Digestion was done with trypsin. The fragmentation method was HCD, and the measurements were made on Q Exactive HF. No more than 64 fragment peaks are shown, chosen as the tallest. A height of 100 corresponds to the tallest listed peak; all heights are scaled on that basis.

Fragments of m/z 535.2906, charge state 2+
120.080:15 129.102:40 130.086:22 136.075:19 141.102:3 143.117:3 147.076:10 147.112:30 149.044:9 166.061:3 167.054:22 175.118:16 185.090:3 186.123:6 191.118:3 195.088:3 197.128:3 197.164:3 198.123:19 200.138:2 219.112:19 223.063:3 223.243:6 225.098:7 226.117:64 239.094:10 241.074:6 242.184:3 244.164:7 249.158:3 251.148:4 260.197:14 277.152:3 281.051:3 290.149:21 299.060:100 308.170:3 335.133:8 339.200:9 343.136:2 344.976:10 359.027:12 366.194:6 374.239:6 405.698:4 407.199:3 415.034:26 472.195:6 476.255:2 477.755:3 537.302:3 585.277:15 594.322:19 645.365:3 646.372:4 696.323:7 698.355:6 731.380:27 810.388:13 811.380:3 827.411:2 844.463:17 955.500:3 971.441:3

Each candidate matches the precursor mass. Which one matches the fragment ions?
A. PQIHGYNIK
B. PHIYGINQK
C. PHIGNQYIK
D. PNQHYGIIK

Which one? A, PQIHGYNIK. Counting the matched b and y ions gives 13 for A, 1 for B, 4 for C and 4 for D.

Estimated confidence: 99%
Assignments:
y1+: 147.112
y2+: 260.197
y3+: 374.239
y4+: 537.302
y5+: 594.322
y6+: 731.380
y6++: 366.194
y7+: 844.463
b2+: 226.117
b3+: 339.200
b4+: 476.255
b7+: 810.388
b7++: 405.698
y1-H2O+: 129.102
y1-NH3+: 130.086
y2-H2O+: 242.184
y8-NH3+: 955.500
a2+: 198.123
internal-IHG: 308.170
internal-GYN: 335.133
internal-HGYN: 472.195
imm Y: 136.075